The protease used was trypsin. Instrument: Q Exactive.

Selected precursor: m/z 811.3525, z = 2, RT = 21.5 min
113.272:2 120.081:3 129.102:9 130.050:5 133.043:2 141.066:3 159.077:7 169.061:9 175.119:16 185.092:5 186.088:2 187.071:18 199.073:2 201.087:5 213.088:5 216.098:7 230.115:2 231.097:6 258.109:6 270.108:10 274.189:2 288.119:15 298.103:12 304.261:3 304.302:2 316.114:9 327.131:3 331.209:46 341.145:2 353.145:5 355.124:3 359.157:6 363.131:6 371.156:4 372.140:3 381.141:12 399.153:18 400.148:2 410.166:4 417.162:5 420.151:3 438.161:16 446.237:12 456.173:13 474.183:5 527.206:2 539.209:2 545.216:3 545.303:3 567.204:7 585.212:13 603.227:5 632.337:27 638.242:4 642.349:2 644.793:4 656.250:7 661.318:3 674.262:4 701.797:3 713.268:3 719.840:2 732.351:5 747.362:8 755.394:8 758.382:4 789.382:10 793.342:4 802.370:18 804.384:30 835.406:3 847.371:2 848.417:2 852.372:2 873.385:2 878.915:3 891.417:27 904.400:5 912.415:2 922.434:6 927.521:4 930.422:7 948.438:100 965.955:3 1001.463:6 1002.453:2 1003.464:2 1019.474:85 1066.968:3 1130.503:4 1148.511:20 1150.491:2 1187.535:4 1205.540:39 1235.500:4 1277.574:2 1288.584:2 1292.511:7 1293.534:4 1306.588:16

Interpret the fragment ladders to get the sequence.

Charge 2+ and m/z 811.3525 put the neutral mass of the precursor at 1620.690 Da.

Here is the y series, read from the C-terminus and starting from water plus a proton (19.018):
y1 175.119: +156.101 = R
y2 274.189: +99.070 = V
y3 331.209: +57.020 = G
y4 446.237: +115.028 = D
y5 545.303: +99.066 = V
y6 632.337: +87.034 = S
y7 747.362: +115.025 = D
y8 804.384: +57.022 = G
y9 891.417: +87.033 = S
y10 948.438: +57.021 = G
y11 1019.474: +71.036 = A
y12 1148.511: +129.037 = E
y13 1205.540: +57.029 = G
y14 1306.588: +101.048 = T
The gap from the last y ion to the whole peptide (MH+) is 315.11, which corresponds to perhaps E + W (order unknown)

b-ion series, N-terminus onward, starting at 1.007 (a proton):
b ion 187.071: +186.064 = perhaps W, or A + D, or E + G (order unknown)
b ion 316.114: +129.043 = E
b ion 417.162: +101.048 = T
b ion 474.183: +57.021 = G
b ion 603.227: +129.044 = E
b ion 674.262: +71.035 = A

That gives <gap 186.064>ETGEAGSGDSVDGVR; these steps do not settle the rest.

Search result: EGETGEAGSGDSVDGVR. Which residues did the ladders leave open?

186.064 = EG (calculated 186.064)
The whole peptide comes to 1620.686 Da, against 1620.690 measured.

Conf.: almost certain
Peak labels:
m/z 175.119: y1
m/z 274.189: y2
m/z 331.209: y3
m/z 446.237: y4
m/z 545.303: y5
m/z 632.337: y6
m/z 747.362: y7
m/z 804.384: y8
m/z 891.417: y9
m/z 948.438: y10
m/z 1019.474: y11
m/z 1148.511: y12
m/z 1205.540: y13
m/z 1306.588: y14
m/z 187.071: b2
m/z 316.114: b3
m/z 417.162: b4
m/z 474.183: b5
m/z 603.227: b6
m/z 674.262: b7
m/z 930.422: y10-H2O
m/z 1001.463: y11-H2O
m/z 1002.453: y11-NH3
m/z 1130.503: y12-H2O
m/z 1187.535: y13-H2O
m/z 1288.584: y14-H2O
m/z 644.793: y14-H2O(2+)
m/z 169.061: b2-H2O
m/z 298.103: b3-H2O
m/z 399.153: b4-H2O
m/z 456.173: b5-H2O
m/z 585.212: b6-H2O
m/z 656.250: b7-H2O
m/z 713.268: b8-H2O
m/z 159.077: a2
m/z 288.119: a3
m/z 201.087: internal EA
m/z 213.088: internal ET-H2O
m/z 216.098: internal AGS
m/z 231.097: internal ET
m/z 258.109: internal GEA
m/z 359.157: internal TGEA
m/z 1003.464: y11-NH3 iso1